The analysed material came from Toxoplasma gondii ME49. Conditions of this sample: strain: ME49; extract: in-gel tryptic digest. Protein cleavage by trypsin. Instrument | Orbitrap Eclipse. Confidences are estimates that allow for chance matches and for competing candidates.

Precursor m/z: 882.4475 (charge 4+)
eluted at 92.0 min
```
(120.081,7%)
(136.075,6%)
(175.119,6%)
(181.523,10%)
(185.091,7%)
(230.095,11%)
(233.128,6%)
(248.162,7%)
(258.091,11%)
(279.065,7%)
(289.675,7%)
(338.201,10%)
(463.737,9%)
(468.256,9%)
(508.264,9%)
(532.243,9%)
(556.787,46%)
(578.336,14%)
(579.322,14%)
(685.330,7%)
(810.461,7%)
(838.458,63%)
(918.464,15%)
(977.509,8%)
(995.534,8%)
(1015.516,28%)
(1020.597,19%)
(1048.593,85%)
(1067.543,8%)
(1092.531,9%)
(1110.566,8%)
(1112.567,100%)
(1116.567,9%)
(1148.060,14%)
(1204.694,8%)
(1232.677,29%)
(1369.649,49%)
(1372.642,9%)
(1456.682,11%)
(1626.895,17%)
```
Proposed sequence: RPQPVPYPLPSPPSLPTM[Oxidation]VSPC[Carbamidomethyl]PPPEAMIETK - 90%
PTMs: oxidation on M18 and carbamidomethylation on C22
Calculated monoisotopic mass: 3525.7710 Da
Precursor error: -2.9 ppm
Explained intensity: 84%
Protein: Alveolin domain containing intermediate filament IMC14 (ALV9, A0A125YGR4)
Position in protein: 357-388
Order not shown by the fragments: R1-V5, P10-S11, P12-L15, P16-V19, P21-C22, P25-E30, T31-K32
Annotated peaks: 136.075: immonium Y, 185.091: internal-PS, 230.095: internal-PC[Carbamidomethyl]-CO, 248.162: y2, 258.091: internal-PC[Carbamidomethyl], 289.675: b5 2+, 338.201: b6 2+, 468.256: b8 2+, 508.264: y9 2+, 532.243: internal-PTM[Oxidation]VS, 556.787: y10 2+, 578.336: b5, 685.330: y12 2+, 810.461: a7, 838.458: b7, 918.464: y8, 977.509: b18-H2O 2+, 1015.516: y9, 1020.597: a9, 1048.593: b9, 1112.567: y10, 1148.060: y21 2+, 1232.677: b11, 1369.649: y12, 1456.682: y13, 1626.895: b15